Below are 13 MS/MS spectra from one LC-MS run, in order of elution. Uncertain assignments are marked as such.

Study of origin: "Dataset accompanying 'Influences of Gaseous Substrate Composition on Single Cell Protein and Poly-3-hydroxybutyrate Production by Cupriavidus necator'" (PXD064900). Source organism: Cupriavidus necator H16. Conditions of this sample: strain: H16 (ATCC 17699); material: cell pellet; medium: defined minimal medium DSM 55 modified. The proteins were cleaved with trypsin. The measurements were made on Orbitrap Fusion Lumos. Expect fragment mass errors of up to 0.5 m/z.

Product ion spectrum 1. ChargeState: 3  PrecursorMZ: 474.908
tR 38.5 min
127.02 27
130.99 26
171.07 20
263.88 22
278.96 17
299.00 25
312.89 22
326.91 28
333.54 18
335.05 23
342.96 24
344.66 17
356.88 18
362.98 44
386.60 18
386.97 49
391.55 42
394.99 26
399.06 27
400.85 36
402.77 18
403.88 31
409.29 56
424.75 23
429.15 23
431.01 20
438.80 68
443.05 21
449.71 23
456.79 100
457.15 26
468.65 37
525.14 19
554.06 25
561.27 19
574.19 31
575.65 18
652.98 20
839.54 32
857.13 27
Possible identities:
#1 TGQSIPGHAGGVADR | 0.90
Peak labels: 391.55 (y8^2), 468.65 (y10^2), 839.54 (y9), 574.19 (y6), 130.99 (a2), 525.14 (y11^2)

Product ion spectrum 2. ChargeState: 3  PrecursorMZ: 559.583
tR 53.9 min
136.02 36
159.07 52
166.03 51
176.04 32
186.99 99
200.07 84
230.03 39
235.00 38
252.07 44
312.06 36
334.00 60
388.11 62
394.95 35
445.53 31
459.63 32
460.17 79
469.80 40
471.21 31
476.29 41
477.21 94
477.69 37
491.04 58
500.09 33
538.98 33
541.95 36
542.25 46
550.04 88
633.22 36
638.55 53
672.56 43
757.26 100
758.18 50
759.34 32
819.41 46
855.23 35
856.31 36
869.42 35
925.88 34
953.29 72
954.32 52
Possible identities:
#1 DAM(+15.99)FGGEPVNTTEHR | 0.99
Peak labels: 757.26 (y6), 186.99 (b2), 477.21 (y8^2), 953.29 (y8), 334.00 (b3), 954.32 (y8 isotope), 159.07 (a2), 758.18 (y6 isotope), 542.25 (y4), 672.56 (y12^2), 312.06 (y2), 856.31 (y7), 541.95 (y9^2)

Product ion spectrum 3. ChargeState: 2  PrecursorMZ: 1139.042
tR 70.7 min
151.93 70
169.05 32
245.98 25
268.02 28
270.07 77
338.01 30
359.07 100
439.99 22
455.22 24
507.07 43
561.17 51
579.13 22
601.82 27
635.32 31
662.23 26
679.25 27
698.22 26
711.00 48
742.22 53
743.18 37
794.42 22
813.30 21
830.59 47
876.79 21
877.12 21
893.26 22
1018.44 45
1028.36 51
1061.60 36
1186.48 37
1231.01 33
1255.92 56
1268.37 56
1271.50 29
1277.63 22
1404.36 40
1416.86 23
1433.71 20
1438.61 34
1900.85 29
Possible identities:
#1 SASGPNGGGSTPPGGSPVAPTNAPATA | 0.60
#2 anything else | 0.40
Peak labels: 359.07 (y4), 1268.37 (b16), 742.22 (y8), 1404.36 (y16), 1900.85 (b23-H2O), 245.98 (b3), 813.30 (y9)

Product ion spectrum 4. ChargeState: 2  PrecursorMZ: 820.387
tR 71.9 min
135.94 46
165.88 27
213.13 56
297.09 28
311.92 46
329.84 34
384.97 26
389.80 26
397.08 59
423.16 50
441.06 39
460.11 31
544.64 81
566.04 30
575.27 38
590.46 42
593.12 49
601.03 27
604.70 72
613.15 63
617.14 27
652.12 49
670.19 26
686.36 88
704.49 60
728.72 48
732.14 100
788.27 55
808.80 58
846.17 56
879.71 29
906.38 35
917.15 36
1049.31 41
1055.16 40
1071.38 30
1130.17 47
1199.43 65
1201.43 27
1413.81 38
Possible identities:
#1 LPTESEIM(+15.99)ASM(+15.99)GVSR | 0.90
Peak labels: 1199.43 (y11), 423.16 (b4-H2O), 652.12 (y6), 311.92 (b3), 441.06 (b4), 917.15 (b8)

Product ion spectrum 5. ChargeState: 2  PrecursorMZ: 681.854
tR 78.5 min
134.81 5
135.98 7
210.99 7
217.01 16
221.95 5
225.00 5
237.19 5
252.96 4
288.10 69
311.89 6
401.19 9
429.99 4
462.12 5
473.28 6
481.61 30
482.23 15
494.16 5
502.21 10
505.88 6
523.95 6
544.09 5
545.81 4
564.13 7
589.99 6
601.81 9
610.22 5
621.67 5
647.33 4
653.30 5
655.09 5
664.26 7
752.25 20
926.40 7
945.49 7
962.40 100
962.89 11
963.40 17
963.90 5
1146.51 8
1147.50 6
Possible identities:
#1 SEALPLSYAQQR | 0.90
Peak labels: 962.40 (y8), 288.10 (b3), 481.61 (y8^2), 752.25 (y6), 217.01 (b2), 502.21 (y4), 401.19 (b4), 1146.51 (y10), 135.98 (immonium Y), 945.49 (y8-NH3), 1147.50 (y10 isotope), 647.33 (y5-H2O)

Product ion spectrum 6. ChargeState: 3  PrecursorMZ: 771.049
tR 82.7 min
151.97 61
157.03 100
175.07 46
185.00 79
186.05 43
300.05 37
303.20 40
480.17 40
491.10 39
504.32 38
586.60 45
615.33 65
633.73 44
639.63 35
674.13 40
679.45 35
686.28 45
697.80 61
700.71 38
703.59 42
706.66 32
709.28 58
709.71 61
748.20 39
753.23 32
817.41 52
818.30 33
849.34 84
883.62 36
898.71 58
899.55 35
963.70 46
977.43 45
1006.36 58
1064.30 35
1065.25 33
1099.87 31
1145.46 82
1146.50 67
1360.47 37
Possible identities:
#1 LADSGAYTDGNTPAQYAAQIKR | 0.99
Peak labels: 157.03 (a2 or y1-H2O), 849.34 (y7), 1145.46 (y10), 185.00 (b2), 1146.50 (y10 isotope), 615.33 (y5), 151.97 (y2^2), 898.71 (y16^2), 1006.36 (y19^2), 709.28 (y13^2), 817.41 (y15^2), 175.07 (y1), 977.43 (y8), 686.28 (y6), 303.20 (y2), 300.05 (b3), 1064.30 (y20^2), 1099.87 (y21^2)

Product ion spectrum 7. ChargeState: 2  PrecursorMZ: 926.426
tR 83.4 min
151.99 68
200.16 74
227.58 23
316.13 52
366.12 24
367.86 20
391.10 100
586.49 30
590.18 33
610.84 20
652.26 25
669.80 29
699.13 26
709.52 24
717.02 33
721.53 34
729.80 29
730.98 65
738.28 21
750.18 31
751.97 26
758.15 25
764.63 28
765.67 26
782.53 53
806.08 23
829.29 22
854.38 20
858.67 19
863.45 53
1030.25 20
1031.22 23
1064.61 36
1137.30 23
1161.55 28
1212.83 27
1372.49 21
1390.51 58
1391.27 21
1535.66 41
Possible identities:
#1 NLYAPNDPLDSM(+15.99)SAAEK | 0.90
Peak labels: 391.10 (b3), 200.16 (a2), 1390.51 (y13), 1064.61 (y10), 590.18 (y11^2), 1161.55 (y11-H2O), 652.26 (y6), 1372.49 (y13-H2O), 854.38 (y8)

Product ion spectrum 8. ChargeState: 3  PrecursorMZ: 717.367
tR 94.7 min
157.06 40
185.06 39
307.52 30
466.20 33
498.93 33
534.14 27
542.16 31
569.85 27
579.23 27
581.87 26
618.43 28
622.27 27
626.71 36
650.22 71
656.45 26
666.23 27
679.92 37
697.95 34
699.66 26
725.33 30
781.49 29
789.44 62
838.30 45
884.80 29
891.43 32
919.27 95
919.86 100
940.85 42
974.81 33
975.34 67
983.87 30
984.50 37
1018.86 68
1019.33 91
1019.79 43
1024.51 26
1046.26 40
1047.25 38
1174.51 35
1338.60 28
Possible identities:
#1 IAQGNDTLYKHALEGFTGSK | 0.90
Peak labels: 919.86 (y17^2), 1019.33 (y19^2), 838.30 (y8), 157.06 (a2), 185.06 (b2), 679.92 (y19^3), 1174.51 (y11), 891.43 (y16^2), 725.33 (y7), 983.87 (y18^2)

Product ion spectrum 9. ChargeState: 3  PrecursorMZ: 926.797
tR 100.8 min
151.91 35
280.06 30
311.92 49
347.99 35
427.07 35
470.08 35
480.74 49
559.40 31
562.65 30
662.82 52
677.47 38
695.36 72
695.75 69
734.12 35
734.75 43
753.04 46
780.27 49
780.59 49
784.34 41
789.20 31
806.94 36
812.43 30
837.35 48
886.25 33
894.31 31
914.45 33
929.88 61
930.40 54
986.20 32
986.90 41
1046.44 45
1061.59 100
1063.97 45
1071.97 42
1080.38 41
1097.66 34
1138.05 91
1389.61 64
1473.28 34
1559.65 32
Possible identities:
#1 SGETEDSTIADIAVGTNAGQIKTGSLSR | 0.90
Peak labels: 1138.05 (y23^2), 695.36 (b14^2 or y14^2), 1389.61 (y14 or b14), 929.88 (y19^2), 780.27 (y16^2), 837.35 (y17^2), 1046.44 (y10), 1080.38 (y22^2 or b22^2), 986.90 (y20^2), 1559.65 (y16), 894.31 (y18^2), 789.20 (b8-H2O), 559.40 (y11^2)

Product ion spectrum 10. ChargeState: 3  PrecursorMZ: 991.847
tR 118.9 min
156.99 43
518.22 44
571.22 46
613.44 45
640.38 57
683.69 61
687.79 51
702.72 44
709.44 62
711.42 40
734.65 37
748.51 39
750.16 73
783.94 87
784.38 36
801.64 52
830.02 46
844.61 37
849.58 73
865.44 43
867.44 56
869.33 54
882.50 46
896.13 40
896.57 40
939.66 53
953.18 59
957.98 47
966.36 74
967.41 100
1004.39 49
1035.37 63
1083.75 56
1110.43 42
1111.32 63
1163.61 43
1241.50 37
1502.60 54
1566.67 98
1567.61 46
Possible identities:
#1 LAGPAAEGTVVSLAGLPLDQM(+15.99)PGGSTYEKK | 0.60
#2 anything else | 0.40
Peak labels: 1566.67 (y14), 783.94 (y14^2), 966.36 (y9), 867.44 (b10 or b19^2), 869.33 (y8), 1004.39 (y19^2 or b21^2), 1567.61 (y14 isotope), 156.99 (a2), 1110.43 (b24^2), 1241.50 (y11)

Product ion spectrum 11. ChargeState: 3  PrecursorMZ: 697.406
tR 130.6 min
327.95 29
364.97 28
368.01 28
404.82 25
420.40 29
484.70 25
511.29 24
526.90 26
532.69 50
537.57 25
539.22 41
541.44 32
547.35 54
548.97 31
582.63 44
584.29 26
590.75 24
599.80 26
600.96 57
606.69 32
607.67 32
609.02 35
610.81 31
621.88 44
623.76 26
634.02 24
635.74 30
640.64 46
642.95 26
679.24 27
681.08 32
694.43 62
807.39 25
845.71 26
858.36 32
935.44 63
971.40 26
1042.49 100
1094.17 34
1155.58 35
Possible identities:
#1 VAAIRPSYLALGAIFPTTTK | 0.90
Peak labels: 1042.49 (b10), 935.44 (y9), 694.43 (y6), 547.35 (y5), 640.64 (y18^3), 1155.58 (b11), 606.69 (b12^2), 858.36 (b8), 971.40 (b9), 807.39 (y7), 511.29 (b5)

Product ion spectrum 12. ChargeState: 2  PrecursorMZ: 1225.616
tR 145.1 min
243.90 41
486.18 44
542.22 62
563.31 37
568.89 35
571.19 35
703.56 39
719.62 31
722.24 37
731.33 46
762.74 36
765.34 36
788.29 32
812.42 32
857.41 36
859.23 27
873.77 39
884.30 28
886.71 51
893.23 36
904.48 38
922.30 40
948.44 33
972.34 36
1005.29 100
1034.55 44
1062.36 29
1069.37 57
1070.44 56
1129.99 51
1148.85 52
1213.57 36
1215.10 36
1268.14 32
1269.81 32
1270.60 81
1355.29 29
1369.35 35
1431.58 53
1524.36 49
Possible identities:
#1 FATENEIVDAFGSPPGYLGPIGAK | 0.90
Peak labels: 542.22 (y6), 1069.37 (y11), 1431.58 (y15), 904.48 (b8), 563.31 (b5), 972.34 (y10), 1213.57 (y13), 857.41 (y9-H2O), 788.29 (b7-NH3), 1062.36 (a10)

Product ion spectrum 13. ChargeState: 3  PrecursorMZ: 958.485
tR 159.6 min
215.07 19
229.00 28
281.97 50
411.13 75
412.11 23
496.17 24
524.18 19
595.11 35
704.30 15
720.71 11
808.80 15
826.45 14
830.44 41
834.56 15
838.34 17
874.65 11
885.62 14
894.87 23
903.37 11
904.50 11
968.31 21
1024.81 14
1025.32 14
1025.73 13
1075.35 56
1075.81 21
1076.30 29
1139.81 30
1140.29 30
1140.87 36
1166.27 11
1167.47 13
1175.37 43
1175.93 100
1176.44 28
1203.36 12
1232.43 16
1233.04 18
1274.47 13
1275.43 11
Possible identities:
#1 (-17.03)-QAVEIAETNFQAAATAATKAAQQASATAR | 0.90
Peak labels: 1175.93 (y24^2), 411.13 (b4), 1075.35 (y22^2), 281.97 (b3), 830.44 (y18^2), 1140.87 (b23-H2O^2 or b23-NH3^2), 595.11 (b6), 1139.81 (y23^2), 229.00 (y2-NH3), 496.17 (a5), 894.87 (y19^2), 412.11 (b4 isotope), 968.31 (y20^2), 524.18 (b5), 1232.43 (y25^2), 704.30 (y7), 1025.32 (y21^2), 1274.47 (y13), 1203.36 (y12), 1275.43 (y13 isotope), 903.37 (y9)